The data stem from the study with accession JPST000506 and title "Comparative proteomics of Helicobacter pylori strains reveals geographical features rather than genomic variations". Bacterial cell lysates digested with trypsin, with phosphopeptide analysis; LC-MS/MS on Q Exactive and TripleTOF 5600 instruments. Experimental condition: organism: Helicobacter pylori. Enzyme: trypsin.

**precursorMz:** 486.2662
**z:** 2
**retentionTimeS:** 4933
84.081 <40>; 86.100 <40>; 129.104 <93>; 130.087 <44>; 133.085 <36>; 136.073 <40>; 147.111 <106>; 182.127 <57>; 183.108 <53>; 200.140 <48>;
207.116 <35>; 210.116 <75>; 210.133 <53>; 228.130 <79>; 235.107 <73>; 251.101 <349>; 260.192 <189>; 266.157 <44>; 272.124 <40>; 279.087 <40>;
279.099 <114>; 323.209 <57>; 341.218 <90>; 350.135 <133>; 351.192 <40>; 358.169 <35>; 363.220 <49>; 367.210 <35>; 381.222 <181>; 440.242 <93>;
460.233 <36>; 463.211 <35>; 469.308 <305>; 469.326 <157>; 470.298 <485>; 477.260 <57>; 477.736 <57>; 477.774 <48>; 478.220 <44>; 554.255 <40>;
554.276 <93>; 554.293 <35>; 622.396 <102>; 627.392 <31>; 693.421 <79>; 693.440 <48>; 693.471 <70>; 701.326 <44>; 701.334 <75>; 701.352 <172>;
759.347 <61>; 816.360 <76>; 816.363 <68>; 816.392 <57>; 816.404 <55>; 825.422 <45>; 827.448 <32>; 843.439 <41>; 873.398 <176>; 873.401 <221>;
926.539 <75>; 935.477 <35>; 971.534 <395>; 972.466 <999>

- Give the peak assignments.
  y1 +K 147.111; y3 +PH 381.222; y5 +IK 622.396; y6 +A 693.440; b2 +DY 279.099; b3 +A 350.135; b4 +I 463.211; b7 +KPH 825.422; y1-NH3 130.087; a2 251.101; parent-H2O 2+ 477.260; immonium K-NH3 84.081; immonium Y 136.073

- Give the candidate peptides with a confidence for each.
  1. DYAIKPHK 95%

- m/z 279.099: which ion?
  The peak at m/z 279.099 comes from b2, that is, the first 2 residues (DY), charge 1+.

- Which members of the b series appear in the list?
  b2, b3, b4 and b7.

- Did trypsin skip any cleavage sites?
  No site was missed.